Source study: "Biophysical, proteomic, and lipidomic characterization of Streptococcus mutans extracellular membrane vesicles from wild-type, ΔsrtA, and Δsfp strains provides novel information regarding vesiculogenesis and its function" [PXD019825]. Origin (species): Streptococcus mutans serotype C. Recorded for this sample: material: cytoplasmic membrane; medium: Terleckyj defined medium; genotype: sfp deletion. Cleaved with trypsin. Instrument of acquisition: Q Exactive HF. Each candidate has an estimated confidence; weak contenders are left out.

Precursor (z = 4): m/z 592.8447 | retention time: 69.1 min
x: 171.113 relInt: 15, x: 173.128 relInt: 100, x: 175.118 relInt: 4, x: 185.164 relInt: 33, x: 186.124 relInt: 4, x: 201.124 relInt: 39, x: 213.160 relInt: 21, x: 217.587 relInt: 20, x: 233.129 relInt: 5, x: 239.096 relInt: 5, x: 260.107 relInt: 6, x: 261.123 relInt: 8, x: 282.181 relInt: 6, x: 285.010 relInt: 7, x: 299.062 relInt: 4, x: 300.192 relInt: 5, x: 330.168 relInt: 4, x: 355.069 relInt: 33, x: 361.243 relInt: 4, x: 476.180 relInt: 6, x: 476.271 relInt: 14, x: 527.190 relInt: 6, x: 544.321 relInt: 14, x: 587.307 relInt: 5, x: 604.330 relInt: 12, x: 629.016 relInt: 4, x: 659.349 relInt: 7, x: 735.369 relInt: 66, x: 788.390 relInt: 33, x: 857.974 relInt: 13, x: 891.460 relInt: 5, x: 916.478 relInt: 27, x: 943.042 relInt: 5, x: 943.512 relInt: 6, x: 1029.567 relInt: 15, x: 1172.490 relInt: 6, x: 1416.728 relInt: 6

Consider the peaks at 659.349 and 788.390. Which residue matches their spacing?
Observed 129.041, residue mass 129.043, matched to glutamate (E).

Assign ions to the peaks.
y1+	175.118
y5+	544.321
y6+	659.349
y7+	788.390
y8+	916.478
y9+	1029.567
y13+	1416.728
y16++	857.974
y18++	943.042
y18+++	629.016
b2+	201.124
b3+	300.192
b3-H2O+	282.181
a2+	173.128
VA internal	171.113
GK internal	186.124

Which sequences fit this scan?
TVVALGLGKLNSSVIKEDNAAIR [confident, 99%]
Likely co-fragmented peptide: IVSIEDDNGVMQDTIK [z=3] - b2+ 213.160, y3+ 361.243, y4+ 476.271, y5+ 604.330, y6+ 735.369, y8+ 891.460